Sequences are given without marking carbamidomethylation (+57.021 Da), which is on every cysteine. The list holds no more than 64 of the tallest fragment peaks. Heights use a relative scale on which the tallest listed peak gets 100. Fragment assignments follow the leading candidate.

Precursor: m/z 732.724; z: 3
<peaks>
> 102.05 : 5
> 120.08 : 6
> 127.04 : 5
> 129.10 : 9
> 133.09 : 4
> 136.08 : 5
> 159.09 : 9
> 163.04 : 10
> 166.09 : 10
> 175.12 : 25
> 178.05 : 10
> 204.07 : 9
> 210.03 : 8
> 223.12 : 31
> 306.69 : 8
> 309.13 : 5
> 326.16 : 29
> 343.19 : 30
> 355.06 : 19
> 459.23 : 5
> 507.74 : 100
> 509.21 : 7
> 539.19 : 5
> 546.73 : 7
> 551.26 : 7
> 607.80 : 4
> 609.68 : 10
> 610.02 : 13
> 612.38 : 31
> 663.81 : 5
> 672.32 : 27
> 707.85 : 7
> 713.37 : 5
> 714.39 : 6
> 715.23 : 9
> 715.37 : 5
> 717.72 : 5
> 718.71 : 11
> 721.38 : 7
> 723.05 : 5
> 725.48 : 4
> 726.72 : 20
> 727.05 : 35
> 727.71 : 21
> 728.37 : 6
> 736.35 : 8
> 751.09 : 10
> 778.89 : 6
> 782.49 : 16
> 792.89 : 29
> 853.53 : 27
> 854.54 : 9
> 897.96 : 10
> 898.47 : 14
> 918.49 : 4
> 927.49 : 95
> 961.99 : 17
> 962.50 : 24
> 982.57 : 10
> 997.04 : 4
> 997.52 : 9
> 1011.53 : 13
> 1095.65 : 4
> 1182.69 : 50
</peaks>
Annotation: [(175.12, "y1 +R"), (612.38, "y5"), (306.69, "y5^2"), (782.49, "y7 +GL"), (853.53, "y8 +A"), (982.57, "y9 +E"), (1095.65, "y10 +L"), (1182.69, "y11 +S"), (927.49, "y17^2"), (343.19, "b2 +WR"), (507.74, "b8^2"), (551.26, "b9^2 +S"), (607.80, "b10^2 +L"), (672.32, "b11^2 +E"), (707.85, "b12^2 +A"), (736.35, "b13^2 +G"), (792.89, "b14^2 +L"), (897.96, "b16^2 +PL"), (961.99, "b17^2 +Q"), (1011.53, "b18^2 +V"), (918.49, "y17-H2O^2"), (997.04, "y18-NH3^2"), (326.16, "b2-NH3"), (663.81, "b11-NH3^2"), (726.72, "parent-H2O^3"), (727.05, "parent-NH3^3"), (102.05, "imm(E)"), (159.09, "imm(W)"), (898.47, "b16^2 iso1"), (962.50, "b17^2 iso1")]
Best match: WRPSSREDSLEAGLPLQVR (0.99)
Elemental formula: C95H154N30O30
Matched intensity: 69%

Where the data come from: Source species: Homo sapiens. Lysates: urea lysis, methanol/chloroform peptide extraction; supernatants acidified. Reduction/alkylation, Oasis HLB SPE. Nano-LC C18 (Poroshell 50 cm), 95 min gradient, Orbitrap Exploris 480 DDA, stepped HCD. Recorded for this sample: genotype: CPE knockout. Keep in mind that nobody digested this sample with a protease before measuring it. The spectra were recorded on Orbitrap Exploris 480.